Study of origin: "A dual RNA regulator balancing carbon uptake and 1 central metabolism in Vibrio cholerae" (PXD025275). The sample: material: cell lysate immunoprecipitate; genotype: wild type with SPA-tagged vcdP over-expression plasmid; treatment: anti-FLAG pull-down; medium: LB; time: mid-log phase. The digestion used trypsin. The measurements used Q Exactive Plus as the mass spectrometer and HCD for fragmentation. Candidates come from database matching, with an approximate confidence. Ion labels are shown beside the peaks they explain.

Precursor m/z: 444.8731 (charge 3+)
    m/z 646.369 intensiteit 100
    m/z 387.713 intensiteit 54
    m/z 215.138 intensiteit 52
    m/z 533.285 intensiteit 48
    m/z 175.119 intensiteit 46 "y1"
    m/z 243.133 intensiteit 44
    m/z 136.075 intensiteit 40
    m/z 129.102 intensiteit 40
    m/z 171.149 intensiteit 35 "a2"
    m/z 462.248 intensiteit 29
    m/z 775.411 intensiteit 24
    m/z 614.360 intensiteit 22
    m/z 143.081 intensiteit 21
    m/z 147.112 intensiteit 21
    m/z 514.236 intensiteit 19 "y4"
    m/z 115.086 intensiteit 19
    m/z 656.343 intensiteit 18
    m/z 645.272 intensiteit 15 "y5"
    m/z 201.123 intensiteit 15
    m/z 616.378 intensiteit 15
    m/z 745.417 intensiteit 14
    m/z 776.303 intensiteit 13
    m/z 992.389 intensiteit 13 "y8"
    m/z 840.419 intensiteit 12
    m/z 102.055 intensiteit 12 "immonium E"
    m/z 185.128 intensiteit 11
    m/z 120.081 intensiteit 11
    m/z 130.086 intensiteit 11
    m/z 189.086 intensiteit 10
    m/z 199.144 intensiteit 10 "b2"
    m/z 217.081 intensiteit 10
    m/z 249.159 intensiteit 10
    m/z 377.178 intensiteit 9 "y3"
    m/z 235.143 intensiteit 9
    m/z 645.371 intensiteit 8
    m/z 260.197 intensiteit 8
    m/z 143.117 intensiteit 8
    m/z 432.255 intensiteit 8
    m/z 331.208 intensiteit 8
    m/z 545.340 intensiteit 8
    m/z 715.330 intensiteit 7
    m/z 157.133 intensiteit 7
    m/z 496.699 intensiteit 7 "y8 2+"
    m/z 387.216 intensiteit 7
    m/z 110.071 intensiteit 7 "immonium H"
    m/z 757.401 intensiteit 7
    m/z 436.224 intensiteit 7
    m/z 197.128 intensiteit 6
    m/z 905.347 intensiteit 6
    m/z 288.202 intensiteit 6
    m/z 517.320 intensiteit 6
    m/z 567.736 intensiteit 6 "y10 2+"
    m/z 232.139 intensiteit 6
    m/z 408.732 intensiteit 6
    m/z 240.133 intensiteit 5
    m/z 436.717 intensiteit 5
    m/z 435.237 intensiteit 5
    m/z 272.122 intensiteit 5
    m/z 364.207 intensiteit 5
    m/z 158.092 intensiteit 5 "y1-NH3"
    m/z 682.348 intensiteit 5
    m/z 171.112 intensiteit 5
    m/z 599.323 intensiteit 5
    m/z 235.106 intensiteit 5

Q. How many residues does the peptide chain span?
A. Residues: 12.

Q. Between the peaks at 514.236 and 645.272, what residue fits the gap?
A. Here the gap is 131.036, a match for methionine (M) with its residue mass of 131.040.

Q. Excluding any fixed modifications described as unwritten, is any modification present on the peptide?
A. No, there is none to report.

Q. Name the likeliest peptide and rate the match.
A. VVAASEMMHSDR [99%]